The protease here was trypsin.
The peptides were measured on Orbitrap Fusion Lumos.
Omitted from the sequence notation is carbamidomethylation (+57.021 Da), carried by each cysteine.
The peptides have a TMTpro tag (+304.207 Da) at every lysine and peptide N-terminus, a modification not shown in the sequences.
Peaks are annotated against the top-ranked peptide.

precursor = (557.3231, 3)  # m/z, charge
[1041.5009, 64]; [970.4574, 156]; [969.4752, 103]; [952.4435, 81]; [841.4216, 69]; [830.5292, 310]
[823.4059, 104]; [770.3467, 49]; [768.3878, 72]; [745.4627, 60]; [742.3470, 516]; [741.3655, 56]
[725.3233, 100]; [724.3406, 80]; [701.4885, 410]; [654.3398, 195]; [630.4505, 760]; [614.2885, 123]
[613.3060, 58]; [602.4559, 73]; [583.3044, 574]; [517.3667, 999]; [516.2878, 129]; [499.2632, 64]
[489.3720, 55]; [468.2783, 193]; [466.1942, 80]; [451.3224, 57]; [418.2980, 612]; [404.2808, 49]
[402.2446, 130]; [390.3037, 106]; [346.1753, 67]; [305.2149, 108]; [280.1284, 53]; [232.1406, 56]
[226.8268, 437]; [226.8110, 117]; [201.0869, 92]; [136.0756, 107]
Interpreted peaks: b2 (517.3667); b3 (630.4505); b1 (418.2980); b4 (701.4885); b5 (830.5292); y4 (402.2446); y5 (516.2878); whole tag (305.2149); a1 (390.3037); y8-NH3 (823.4059); y9 (969.4752); int(AE) (201.0869); y9-NH3 (952.4435); y7-NH3 (724.3406); a3 (602.4559); y5-NH3 (499.2632); y6 (613.3060); y2 (232.1406); y7 (741.3655); a2 (489.3720)
Call: IVLAEVQD(-h2o)NGIGR (prob. 0.85)
Formula: C67[13C]7H125N19[15N]2O22
Precursor error: -0.5 ppm
Explained intensity: 58%
Backbone bonds with an ion: 10 of 12
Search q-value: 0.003
Taxon: Bdellovibrio bacteriovorus
Measured neutral mass: 1668.947 Da
Stretches of unproven order: G10-I11, G12-R13